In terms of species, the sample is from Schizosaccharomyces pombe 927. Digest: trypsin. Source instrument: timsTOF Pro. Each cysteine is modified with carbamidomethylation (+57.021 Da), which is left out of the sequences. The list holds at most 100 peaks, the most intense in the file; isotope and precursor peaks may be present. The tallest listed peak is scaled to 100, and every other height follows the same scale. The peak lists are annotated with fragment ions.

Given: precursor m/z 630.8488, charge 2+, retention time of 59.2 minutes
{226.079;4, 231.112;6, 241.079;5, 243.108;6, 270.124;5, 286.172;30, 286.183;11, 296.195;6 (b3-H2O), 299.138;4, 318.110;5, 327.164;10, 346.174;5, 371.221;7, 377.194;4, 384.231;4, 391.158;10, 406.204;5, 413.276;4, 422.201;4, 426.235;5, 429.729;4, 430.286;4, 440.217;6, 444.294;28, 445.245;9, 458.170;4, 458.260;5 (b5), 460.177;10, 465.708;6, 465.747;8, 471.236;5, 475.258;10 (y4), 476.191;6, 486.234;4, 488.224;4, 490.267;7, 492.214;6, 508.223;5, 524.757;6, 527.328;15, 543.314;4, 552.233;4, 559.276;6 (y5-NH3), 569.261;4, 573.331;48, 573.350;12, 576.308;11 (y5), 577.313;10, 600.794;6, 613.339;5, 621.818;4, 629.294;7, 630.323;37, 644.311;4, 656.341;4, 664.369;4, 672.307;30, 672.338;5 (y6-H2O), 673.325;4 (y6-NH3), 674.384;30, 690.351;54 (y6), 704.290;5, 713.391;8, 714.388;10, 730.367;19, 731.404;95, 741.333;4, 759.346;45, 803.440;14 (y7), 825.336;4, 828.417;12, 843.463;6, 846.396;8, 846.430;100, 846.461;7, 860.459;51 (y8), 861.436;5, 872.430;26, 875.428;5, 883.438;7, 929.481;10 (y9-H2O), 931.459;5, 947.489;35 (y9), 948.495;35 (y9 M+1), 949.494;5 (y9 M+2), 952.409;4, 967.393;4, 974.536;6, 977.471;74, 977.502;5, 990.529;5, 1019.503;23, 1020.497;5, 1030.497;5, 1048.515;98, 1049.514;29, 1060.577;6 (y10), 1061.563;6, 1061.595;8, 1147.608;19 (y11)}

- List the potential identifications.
  - ISISGLNTSNVR - 99%
Another precursor seems to contribute: DQFISYYGNR (2+, m/z 631.79): 391.158 b3, 672.307 y5, 759.346 y6, 872.430 y7